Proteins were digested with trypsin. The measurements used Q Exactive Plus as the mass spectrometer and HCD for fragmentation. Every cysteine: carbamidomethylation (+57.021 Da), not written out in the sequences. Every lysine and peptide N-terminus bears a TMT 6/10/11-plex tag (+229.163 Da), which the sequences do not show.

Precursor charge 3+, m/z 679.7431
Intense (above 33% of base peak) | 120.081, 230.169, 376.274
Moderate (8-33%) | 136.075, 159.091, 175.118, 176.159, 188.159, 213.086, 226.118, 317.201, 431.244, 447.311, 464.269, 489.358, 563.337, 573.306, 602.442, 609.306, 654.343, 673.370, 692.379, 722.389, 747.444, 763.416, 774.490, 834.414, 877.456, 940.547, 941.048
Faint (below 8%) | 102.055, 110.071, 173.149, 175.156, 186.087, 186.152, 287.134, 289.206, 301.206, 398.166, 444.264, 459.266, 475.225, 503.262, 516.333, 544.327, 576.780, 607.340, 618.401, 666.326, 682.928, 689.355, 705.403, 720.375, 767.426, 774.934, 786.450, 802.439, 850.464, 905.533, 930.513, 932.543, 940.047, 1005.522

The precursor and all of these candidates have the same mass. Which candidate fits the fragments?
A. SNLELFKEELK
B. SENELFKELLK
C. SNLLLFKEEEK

Pick A, SNLELFKEELK.

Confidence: almost certain
Assignments: 376.274 y1, 489.358 y2, 618.401 y3, 747.444 y4, 682.928 y7²⁺, 317.201 b1, 431.244 b2, 544.327 b3, 673.370 b4, 786.450 b5, 774.934 b9²⁺, 289.206 a1, 516.333 a3, 763.416 internal FKEE, 102.055 imm. E, 120.081 imm. F, 230.169 intact tag